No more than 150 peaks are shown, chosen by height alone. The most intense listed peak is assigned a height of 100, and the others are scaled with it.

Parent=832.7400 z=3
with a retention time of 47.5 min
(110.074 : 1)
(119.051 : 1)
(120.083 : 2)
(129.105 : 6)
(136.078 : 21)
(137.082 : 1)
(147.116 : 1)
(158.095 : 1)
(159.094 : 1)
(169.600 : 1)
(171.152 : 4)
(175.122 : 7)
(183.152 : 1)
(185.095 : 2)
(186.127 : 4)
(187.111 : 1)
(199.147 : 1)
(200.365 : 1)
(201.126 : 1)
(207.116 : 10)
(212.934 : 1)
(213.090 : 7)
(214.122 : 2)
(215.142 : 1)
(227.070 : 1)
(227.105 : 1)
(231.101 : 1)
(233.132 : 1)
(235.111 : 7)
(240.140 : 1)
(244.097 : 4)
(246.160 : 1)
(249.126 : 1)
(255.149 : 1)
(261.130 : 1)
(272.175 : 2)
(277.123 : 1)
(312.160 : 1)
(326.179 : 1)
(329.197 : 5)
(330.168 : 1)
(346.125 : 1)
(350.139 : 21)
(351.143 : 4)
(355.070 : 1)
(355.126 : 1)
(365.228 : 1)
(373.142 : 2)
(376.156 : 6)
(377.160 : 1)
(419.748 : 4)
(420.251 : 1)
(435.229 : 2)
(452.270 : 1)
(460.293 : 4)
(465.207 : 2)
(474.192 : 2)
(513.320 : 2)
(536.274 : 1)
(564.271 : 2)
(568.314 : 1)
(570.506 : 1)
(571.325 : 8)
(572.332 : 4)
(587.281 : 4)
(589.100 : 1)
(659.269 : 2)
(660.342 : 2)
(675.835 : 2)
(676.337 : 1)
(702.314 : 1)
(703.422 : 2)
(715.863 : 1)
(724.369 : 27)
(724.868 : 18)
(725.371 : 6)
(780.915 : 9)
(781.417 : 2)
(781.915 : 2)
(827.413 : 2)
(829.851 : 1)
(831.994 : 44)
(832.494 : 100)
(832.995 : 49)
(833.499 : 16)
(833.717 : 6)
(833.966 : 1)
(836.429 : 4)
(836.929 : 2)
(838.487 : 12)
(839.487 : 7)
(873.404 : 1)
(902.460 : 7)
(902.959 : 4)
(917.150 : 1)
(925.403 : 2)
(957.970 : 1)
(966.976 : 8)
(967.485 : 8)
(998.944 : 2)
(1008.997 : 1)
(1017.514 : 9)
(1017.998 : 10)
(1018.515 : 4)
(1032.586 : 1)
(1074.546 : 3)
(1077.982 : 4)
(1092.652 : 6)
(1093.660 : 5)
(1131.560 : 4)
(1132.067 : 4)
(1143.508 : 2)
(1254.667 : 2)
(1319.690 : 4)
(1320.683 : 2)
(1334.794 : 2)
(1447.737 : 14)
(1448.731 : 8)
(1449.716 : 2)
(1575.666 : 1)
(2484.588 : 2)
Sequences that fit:
- YADLTEDQLPSC[Carbamidomethyl]ESLKDTIARA	fairly confident
Mods: carbamidomethylation on C12 | Monoisotopic mass: 2495.1850 Da | Explained intensity: 38% | Cleavages seen: 9 of 21 | Source protein: Phosphoglycerate mutase 1 (PGAM1, P18669) | Observed mass: 2495.198 Da | Order not shown by the fragments: Y1-A2, D7-Q8, S11-A20, R21-A22
Ions assigned: {"136.078": "imm(Y)", "137.082": "imm(Y) iso1", "185.095": "PS internal", "201.126": "SL internal", "207.116": "a2", "213.090": "TE-H2O internal", "215.142": "LT internal", "231.101": "TE internal", "235.111": "b2", "244.097": "DQ internal", "246.160": "y2", "312.160": "DLT-H2O internal", "330.168": "DLT internal", "346.125": "TED internal", "350.139": "b3", "351.143": "b3 iso1", "355.126": "EDQ-H2O internal", "373.142": "EDQ internal", "474.192": "TEDQ internal", "513.320": "y5-H2O", "536.274": "a5", "564.271": "b5", "675.835": "y12^2", "676.337": "y12^2 iso1", "715.863": "y13-NH3^2", "724.369": "y13^2", "724.868": "y13^2 iso1", "725.371": "y13^2 iso2", "780.915": "y14^2", "781.417": "y14^2 iso1", "781.915": "y14^2 iso2", "836.429": "y15-NH3^2", "836.929": "y15-NH3^2 iso1", "902.460": "y16^2", "902.959": "y16^2 iso1", "957.970": "y17-H2O^2", "966.976": "y17^2", "967.485": "y17^2 iso1", "1008.997": "y18-NH3^2", "1017.514": "y18^2", "1131.560": "y20^2", "1132.067": "y20^2 iso1", "1447.737": "y13", "1448.731": "y13 iso1"}

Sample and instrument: The sample is from Homo sapiens. Fragmentation technique: HCD.